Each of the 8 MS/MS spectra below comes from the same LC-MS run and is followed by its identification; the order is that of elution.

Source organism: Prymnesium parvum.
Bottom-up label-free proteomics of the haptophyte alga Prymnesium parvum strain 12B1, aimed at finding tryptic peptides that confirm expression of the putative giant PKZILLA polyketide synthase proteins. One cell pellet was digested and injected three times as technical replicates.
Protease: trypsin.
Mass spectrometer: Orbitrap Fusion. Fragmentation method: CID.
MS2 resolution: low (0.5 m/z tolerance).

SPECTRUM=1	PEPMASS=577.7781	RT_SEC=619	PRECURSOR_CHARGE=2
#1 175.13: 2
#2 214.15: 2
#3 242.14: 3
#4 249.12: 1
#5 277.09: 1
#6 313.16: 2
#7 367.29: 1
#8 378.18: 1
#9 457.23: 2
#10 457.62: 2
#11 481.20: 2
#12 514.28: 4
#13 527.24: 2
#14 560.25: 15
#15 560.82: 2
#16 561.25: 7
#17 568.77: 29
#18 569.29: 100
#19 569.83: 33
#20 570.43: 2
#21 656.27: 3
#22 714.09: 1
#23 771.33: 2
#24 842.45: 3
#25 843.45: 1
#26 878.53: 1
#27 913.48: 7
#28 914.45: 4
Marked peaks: 175.13 is y1, 527.24 is y4, 656.27 is y5, 771.33 is y6, 842.45 is y7, 913.48 is y8, 242.14 is b2, 313.16 is b3, 481.20 is b5-H2O, 214.15 is a2, 568.77 is precursor-H2O++, 914.45 is y8 iso1
Best candidate: QIAADETNHR
How sure: almost certain

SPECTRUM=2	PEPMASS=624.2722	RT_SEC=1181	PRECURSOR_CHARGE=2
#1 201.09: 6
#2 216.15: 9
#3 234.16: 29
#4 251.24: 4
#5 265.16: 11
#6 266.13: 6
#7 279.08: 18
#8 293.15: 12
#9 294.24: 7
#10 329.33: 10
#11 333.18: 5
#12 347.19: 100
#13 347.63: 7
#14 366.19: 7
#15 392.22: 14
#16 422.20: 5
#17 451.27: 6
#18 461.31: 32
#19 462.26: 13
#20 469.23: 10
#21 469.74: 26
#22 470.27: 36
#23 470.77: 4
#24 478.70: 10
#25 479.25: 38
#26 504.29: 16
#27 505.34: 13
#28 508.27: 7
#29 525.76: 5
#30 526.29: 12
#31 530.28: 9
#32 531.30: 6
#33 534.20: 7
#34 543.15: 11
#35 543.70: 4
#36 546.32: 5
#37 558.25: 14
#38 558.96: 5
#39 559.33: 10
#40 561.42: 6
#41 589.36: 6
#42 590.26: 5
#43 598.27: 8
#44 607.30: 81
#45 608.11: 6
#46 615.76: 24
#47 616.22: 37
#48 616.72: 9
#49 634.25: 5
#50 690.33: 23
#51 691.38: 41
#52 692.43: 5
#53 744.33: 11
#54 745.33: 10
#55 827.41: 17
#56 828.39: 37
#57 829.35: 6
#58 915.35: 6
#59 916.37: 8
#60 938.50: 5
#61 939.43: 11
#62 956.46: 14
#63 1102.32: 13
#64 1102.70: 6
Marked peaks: 333.18 is y2, 504.29 is y4, 690.33 is y6, 827.41 is y7, 293.15 is b2, 558.25 is b4, 744.33 is b6, 915.35 is b8, 938.50 is y8-NH3, 469.23 is y8-H2O++, 598.27 is b5-NH3, 265.16 is a2, 530.28 is a4
Best candidate: YEQHGEGNWK
How sure: almost certain

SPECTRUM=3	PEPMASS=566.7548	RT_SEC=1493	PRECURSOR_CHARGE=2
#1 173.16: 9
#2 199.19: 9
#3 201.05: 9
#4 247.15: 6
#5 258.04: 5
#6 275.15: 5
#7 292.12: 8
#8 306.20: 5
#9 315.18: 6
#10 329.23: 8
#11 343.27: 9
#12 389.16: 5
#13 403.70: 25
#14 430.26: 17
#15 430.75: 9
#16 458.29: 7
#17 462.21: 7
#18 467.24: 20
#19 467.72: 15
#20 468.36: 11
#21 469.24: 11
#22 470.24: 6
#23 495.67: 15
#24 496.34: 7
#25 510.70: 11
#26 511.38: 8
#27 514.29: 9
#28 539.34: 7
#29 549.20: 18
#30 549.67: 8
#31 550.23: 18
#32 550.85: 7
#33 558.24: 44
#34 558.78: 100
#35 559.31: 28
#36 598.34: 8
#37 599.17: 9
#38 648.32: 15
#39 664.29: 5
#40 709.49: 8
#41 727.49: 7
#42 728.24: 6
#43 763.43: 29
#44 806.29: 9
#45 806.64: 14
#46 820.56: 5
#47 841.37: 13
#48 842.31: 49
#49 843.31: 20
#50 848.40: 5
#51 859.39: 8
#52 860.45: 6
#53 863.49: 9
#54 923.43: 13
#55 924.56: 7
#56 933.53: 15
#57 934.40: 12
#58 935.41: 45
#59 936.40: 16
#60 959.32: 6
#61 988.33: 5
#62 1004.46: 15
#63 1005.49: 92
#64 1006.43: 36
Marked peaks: 306.20 is y2, 469.24 is y3, 598.34 is y4, 727.49 is y5, 841.37 is y6, 1004.46 is y7, 292.12 is b2, 664.29 is b5, 275.15 is b2-NH3, 389.16 is b3-NH3, 558.24 is precursor-H2O++
Best candidate: KYNEEYMR
How sure: highly likely

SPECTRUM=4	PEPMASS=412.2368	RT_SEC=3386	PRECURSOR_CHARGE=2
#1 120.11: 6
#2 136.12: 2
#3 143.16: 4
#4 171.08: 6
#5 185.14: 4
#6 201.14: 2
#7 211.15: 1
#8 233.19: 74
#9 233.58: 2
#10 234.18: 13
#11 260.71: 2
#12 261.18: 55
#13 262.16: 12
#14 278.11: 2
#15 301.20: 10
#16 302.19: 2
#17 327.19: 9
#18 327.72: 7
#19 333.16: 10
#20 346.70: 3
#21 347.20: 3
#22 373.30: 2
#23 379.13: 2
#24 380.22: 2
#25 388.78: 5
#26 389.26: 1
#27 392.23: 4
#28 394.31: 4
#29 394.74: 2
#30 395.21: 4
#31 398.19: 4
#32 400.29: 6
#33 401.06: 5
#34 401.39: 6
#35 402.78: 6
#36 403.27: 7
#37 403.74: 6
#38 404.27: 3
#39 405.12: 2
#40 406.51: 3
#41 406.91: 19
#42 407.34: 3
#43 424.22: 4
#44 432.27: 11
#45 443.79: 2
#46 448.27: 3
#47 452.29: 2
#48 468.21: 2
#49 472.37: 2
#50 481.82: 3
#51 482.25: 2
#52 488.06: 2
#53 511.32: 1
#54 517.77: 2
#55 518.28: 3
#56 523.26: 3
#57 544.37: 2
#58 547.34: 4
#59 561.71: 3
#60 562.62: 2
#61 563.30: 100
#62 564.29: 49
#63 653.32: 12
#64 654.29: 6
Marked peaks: 301.20 is y3, 400.29 is y4, 563.30 is y5, 261.18 is b2, 424.22 is b3, 523.26 is b4, 233.19 is a2, 564.29 is y5 iso1
Best candidate: FIYVPGK
How sure: highly likely

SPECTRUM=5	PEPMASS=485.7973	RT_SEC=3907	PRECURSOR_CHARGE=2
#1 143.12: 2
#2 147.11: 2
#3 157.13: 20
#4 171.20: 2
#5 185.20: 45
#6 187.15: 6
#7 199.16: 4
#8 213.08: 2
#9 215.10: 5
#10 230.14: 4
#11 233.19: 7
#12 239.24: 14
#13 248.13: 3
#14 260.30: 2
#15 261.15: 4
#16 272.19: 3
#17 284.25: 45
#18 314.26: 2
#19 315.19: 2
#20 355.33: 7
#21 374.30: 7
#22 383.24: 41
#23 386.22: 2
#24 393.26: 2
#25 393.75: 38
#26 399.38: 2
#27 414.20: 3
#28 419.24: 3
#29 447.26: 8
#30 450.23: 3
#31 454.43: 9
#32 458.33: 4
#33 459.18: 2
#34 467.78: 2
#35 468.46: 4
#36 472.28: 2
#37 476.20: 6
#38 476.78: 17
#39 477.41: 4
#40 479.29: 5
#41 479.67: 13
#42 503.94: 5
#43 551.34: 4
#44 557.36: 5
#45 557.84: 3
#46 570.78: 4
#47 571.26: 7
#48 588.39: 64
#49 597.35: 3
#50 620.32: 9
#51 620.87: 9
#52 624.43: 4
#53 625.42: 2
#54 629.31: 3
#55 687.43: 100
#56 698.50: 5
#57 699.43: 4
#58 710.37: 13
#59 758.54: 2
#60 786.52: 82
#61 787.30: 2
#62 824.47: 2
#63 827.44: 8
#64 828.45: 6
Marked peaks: 147.11 is y1, 260.30 is y2, 374.30 is y3, 588.39 is y5, 687.43 is y6, 786.52 is y7, 393.75 is y7++, 185.20 is b2, 284.25 is b3, 383.24 is b4, 597.35 is b6, 824.47 is b8, 472.28 is y4-NH3, 157.13 is a2, 355.33 is a4, 454.43 is a5, 476.78 is precursor-H2O++
Best candidate: ALVVVDNLK
How sure: almost certain

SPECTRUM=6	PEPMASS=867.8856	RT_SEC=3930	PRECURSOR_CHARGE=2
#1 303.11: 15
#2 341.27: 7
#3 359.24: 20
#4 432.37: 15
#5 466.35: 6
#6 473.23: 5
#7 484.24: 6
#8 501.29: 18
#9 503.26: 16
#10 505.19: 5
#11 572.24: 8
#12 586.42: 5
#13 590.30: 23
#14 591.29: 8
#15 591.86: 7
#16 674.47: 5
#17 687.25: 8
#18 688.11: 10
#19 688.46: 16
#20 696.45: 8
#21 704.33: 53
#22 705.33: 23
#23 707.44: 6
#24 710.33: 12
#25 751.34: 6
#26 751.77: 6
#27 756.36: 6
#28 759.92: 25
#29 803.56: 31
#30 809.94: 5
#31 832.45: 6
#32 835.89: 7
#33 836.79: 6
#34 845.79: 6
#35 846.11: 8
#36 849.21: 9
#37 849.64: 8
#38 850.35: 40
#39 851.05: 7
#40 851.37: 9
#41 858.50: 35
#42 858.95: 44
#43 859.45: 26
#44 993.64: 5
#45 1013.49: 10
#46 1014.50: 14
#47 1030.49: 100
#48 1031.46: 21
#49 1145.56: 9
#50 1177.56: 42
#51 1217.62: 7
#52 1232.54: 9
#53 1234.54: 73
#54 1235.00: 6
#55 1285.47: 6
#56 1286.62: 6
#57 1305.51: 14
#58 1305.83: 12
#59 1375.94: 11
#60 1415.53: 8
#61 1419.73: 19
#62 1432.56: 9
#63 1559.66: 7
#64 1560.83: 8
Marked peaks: 303.11 is y2, 432.37 is y3, 503.26 is y4, 590.30 is y5, 704.33 is y6, 1030.49 is y8, 1177.56 is y9, 1234.54 is y10, 1305.51 is y11, 1419.73 is y12, 710.33 is y12++, 759.92 is y13++, 501.29 is b5, 1031.46 is b9, 1145.56 is b10, 1232.54 is b11, 1432.56 is b13, 572.24 is y5-H2O, 1217.62 is y10-NH3, 484.24 is b5-NH3, 1014.50 is b9-NH3, 1285.47 is b12-H2O, 1415.53 is b13-NH3, 473.23 is a5, 850.35 is b8-H2O or y7-NH3, 1013.49 is b9-H2O or y8-NH3, 858.95 is precursor-H2O++, 591.29 is y5 iso1
Best candidate: SEVNAGFYYNSAEQR
How sure: almost certain

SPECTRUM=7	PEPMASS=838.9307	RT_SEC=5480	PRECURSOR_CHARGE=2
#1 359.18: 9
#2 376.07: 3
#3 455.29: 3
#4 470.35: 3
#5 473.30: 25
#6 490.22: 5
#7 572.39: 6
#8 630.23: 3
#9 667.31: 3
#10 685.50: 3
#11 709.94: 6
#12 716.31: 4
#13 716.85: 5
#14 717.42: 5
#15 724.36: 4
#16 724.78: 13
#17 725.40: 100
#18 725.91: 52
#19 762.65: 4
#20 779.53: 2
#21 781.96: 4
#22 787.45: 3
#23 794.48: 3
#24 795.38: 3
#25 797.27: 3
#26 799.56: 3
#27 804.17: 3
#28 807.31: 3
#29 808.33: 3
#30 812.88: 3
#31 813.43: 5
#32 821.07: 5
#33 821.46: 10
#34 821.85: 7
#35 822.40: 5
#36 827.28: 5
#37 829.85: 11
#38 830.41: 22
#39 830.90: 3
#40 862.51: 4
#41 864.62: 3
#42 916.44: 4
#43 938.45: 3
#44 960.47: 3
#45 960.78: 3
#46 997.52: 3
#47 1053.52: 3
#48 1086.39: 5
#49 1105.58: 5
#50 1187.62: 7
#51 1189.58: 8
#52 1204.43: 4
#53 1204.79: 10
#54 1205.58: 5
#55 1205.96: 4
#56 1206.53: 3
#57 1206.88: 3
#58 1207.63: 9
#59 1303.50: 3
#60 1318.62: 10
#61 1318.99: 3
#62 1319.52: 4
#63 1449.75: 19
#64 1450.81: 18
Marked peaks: 359.18 is y3, 473.30 is y4, 685.50 is y6, 813.43 is y7, 960.47 is y8, 1189.58 is y10, 1449.75 is y12, 725.40 is y12++, 781.96 is y13++, 717.42 is b6, 864.62 is b7, 1105.58 is b9, 1204.79 is b10, 1318.62 is b11, 455.29 is y4-H2O, 667.31 is y6-H2O, 795.38 is y7-H2O, 470.35 is b4-H2O, 1187.62 is b10-NH3, 829.85 is precursor-H2O++, 1450.81 is y12 iso1
Best candidate: NLPYTQFQIVNPDK
How sure: almost certain

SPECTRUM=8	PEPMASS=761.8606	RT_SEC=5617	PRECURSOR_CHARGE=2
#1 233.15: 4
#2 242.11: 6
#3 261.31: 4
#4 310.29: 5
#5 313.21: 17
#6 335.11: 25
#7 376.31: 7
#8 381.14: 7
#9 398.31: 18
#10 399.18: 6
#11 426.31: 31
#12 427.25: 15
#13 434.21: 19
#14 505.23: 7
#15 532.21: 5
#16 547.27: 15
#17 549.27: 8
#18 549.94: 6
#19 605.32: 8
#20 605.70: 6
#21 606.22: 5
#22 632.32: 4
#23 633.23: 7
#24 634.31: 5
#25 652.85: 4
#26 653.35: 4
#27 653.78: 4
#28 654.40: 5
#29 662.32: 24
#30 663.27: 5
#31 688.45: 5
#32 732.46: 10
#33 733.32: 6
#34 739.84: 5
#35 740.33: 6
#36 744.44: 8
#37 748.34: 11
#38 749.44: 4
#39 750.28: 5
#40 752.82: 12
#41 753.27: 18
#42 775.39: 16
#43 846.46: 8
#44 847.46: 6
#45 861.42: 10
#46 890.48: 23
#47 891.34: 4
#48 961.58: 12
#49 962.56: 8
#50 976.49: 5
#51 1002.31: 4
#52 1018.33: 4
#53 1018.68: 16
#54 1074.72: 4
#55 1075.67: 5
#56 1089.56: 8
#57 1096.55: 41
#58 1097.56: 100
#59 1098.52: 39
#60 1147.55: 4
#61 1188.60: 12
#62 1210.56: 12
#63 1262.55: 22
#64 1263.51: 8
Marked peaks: 335.11 is y2, 434.21 is y3, 547.27 is y4, 662.32 is y5, 775.39 is y6, 890.48 is y7, 1018.68 is y8, 1147.55 is y9, 1262.55 is y10, 688.45 is y11++, 376.31 is b3, 505.23 is b4, 633.23 is b5, 748.34 is b6, 861.42 is b7, 976.49 is b8, 1089.56 is b9, 1188.60 is b10, 233.15 is a2, 605.32 is a5, 752.82 is precursor-H2O++, 663.27 is y5 iso1, 749.44 is b6 iso1, 891.34 is y7 iso1, 1263.51 is y10 iso1
Best candidate: FLDEQDLDLVC[Carbamidomethyl]R
How sure: almost certain